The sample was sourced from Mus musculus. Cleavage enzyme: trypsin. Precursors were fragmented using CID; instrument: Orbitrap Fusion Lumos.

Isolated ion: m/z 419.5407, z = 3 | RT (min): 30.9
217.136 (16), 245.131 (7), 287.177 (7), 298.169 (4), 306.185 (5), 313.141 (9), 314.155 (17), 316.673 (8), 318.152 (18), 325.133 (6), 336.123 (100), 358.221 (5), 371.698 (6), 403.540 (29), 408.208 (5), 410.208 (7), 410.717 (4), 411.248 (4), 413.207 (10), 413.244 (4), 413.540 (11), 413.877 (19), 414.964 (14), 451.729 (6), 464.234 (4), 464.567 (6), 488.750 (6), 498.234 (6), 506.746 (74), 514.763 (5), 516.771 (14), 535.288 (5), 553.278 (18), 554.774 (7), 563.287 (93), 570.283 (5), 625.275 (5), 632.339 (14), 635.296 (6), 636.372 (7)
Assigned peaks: 535.288 is y4+ | 632.339 is y5+ | 316.673 is y5++ | 506.746 is y8++ | 563.287 is y9++ | 245.131 is b2+ | 625.275 is b5+ | 313.141 is b5++ | 498.234 is y8-NH3++ | 554.774 is y9-NH3++ | 217.136 is a2+ | 413.540 is parent-H2O+++
Putative peptide: MLDHQPPQYK (60%)
Precursor neutral mass: 1255.600 Da